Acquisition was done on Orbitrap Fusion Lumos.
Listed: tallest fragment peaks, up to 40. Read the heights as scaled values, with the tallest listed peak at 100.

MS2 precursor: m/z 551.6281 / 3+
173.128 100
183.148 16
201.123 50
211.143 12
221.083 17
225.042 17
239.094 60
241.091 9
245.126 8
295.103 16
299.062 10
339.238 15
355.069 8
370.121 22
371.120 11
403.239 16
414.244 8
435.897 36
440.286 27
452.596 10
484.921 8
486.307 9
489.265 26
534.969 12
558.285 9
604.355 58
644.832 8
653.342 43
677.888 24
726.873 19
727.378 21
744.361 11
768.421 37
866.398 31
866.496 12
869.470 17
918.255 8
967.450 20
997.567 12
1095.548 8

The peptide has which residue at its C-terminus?
Lysine, symbol K.

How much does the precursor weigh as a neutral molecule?
That works out to 1651.862 Da: (m/z − 1.00728) × 3.

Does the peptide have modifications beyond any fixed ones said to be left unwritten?
Yes, namely phosphorylation on S10.

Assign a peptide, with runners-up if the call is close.
SLFPLKTPIS[Phospho]PGTSK (99%)

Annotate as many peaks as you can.
m/z 173.13: a2
m/z 183.15: int(PL-CO)
m/z 201.12: b2
m/z 211.14: int(PL)
m/z 245.13: int(FP)
m/z 339.24: int(PLK)
m/z 435.90: y12+++
m/z 440.29: int(PLKT)
m/z 484.92: y13+++
m/z 486.31: int(FPLK)
m/z 489.27: y5
m/z 558.29: y6-H3PO4
m/z 604.36: y12-H3PO4++
m/z 644.83: y12-NH3++
m/z 653.34: y12++
m/z 677.89: y13-H3PO4++
m/z 726.87: y13++
m/z 727.38: y13++ isotope
m/z 768.42: y8-H3PO4
m/z 866.40: y8
m/z 869.47: y9-H3PO4
m/z 967.45: y9
m/z 997.57: y10-H3PO4
m/z 1095.55: y10